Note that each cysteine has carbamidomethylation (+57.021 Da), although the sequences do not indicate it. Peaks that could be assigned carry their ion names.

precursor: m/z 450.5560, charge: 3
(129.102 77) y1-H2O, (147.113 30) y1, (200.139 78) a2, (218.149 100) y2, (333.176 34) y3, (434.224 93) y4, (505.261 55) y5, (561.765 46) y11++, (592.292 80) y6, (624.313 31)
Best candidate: NLKDGTESATDAK
Certainty: very high
Could also be: none close
Modifications: none | Elemental formula: C54H92N16O24 | Calculated mass: 1348.6470 Da | Precursor mass error: -0.6 ppm | Explained intensity: 95% | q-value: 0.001

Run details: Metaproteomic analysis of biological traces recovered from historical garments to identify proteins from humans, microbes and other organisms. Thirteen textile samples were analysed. The sample: material: biological traces on historical clothing; extract: SDS-PAGE single band, trypsin digest. For digestion, trypsin was used. Instrument for these spectra: Orbitrap Astral.